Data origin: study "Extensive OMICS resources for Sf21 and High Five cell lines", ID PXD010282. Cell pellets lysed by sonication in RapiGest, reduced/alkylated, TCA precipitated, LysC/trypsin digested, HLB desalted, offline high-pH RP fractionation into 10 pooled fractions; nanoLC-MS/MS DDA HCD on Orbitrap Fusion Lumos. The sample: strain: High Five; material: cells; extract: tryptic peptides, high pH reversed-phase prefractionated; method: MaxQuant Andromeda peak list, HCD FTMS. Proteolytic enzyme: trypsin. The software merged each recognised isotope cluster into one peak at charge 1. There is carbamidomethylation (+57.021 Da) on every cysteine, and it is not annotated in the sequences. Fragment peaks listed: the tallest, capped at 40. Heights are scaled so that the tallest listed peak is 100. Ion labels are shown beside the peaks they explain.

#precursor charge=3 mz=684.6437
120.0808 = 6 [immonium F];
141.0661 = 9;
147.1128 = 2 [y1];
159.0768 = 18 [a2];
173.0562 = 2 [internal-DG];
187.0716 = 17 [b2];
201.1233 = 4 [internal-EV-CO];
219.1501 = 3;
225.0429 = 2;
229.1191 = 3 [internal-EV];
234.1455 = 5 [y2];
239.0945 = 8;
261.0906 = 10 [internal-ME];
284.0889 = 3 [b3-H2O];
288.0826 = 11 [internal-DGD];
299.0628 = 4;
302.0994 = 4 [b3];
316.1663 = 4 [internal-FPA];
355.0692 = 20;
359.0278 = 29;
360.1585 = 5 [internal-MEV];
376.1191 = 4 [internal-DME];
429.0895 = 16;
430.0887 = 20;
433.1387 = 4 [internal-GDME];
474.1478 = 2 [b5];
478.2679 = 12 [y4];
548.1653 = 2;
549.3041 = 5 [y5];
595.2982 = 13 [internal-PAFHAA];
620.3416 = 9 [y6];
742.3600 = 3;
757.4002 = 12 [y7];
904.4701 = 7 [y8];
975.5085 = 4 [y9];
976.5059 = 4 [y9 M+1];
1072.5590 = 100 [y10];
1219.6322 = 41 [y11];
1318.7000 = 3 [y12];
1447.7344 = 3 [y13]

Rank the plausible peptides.
GEDGDMEVFPAFHAAPFSK (confident)

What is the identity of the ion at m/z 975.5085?
The ion at m/z 975.5085 is y9, corresponding to the last 9 residues (AFHAAPFSK), charge 1+.

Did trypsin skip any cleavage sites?
No.

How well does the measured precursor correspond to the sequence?
Calculated m/z: 684.6438; error: -0.1 ppm.